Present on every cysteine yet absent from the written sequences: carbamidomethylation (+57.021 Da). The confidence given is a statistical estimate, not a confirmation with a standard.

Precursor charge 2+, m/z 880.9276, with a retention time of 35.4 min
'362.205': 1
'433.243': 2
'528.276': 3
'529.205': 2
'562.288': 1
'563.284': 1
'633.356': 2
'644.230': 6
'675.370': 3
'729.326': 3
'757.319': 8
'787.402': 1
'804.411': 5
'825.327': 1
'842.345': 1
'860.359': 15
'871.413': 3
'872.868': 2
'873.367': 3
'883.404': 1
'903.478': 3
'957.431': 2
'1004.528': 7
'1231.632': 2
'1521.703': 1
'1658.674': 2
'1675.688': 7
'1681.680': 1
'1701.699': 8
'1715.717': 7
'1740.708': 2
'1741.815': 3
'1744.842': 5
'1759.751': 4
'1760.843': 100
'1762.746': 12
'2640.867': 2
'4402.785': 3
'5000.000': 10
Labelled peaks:
m/z 1760.84: precursor
m/z 757.32: b6
m/z 1004.53: y9
m/z 644.23: b5
m/z 804.41: y7
m/z 903.48: y8
m/z 675.37: y6
m/z 729.33: a6
m/z 957.43: b8
m/z 433.24: y4
m/z 529.21: b4
m/z 1521.70: y13
m/z 562.29: y5
m/z 362.21: y3
Top candidate: (-17.03)-QKCEDITVELEASQK, probability 99%
Calculated monoisotopic mass: 1759.8298 Da
Mass error: +6.1 ppm
Cleavages seen: 10 of 14
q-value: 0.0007
Observed mass: 1759.841 Da

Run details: Species: Adineta vaga. Sample conditions: material: whole animal soluble protein extract. The proteins were cleaved with trypsin. Acquisition was done on timsTOF Pro.